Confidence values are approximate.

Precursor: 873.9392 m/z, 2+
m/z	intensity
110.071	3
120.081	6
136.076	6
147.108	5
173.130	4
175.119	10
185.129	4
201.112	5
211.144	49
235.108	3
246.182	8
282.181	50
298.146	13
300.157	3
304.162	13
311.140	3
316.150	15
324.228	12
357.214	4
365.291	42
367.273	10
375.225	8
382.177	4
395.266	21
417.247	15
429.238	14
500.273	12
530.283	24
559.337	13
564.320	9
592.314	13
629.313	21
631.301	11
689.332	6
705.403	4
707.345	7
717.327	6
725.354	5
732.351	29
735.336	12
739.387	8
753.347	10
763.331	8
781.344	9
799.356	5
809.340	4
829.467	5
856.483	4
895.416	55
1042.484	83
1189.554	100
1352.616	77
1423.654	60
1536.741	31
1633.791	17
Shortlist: {"IPLAYFFYTTPEER": "firm"}
Modified residues: none | Chemical formula: C85H119N17O23 | Theoretical neutral mass: 1745.8665 Da | Precursor mass error: -1.5 ppm | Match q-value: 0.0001 | Order not fixed by the main ion series: T10-E12
Marked peaks: 1189.554 y9+ | 1042.484 y8+ | 1352.616 y10+ | 1423.654 y11+ | 895.416 y7+ | 282.181 PLA internal | 211.144 b2+ | 1536.741 y12+ | 732.351 y6+ | 395.266 b4+ | 1633.791 y13+ | 304.162 y2+ | 592.314 PLAYF internal | 324.228 b3+ | 631.301 y5+ | 175.119 y1+ | 367.273 a4+ | 739.387 PLAYFF internal | 136.076 imm. Y | 120.081 imm. F | 382.177 AYF internal | 185.129 LA internal | 705.403 b6+ | 311.140 YF internal | 300.157 TTP internal | 235.108 AY internal

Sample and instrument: For digestion, trypsin was used.